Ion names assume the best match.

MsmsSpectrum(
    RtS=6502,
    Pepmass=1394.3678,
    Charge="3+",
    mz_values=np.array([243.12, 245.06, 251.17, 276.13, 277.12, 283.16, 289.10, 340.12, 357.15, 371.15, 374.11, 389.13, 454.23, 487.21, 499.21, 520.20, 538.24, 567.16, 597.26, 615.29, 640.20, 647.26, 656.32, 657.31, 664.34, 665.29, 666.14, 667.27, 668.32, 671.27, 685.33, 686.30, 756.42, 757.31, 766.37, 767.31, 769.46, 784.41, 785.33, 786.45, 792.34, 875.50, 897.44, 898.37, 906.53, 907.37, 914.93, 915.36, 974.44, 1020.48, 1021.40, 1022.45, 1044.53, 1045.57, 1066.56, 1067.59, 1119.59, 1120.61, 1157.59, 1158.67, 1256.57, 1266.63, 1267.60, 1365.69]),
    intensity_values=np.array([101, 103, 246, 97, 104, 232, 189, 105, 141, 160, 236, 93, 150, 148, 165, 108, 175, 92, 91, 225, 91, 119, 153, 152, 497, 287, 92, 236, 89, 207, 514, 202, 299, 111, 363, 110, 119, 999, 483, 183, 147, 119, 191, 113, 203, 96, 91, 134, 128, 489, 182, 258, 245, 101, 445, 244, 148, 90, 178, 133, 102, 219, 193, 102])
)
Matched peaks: 454.23 y3; 567.16 y4; 664.34 y5; 792.34 y6; 906.53 y7; 1020.48 y8; 1119.59 y9; 1266.63 y10; 1365.69 y11; 251.17 b2; 538.24 b5; 685.33 b6; 784.41 b7; 1066.56 b10; 276.13 y2-H2O; 277.12 y2-NH3; 647.26 y5-NH3; 766.37 b7-H2O; 756.42 a7; 686.30 b6 M+1; 767.31 b7-H2O M+1; 785.33 b7 M+1; 907.37 y7 M+1; 1021.40 y8 M+1; 1067.59 b10 M+1; 1120.61 y9 M+1; 1267.60 y10 M+1
Top candidate: LHTDAFVPGQPFELQFLVLENEYQVFVNNKPIC[Carbamidomethyl]QF (prob. 0.99)
Precursor error: +1.1 ppm | Bond coverage: 14 of 34 | Precursor neutral mass: 4180.082 Da

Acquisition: The protein sample was treated with trypsin for digestion. Peptides were fragmented with HCD. Low-resolution MS/MS; allow 0.5 m/z on fragment masses.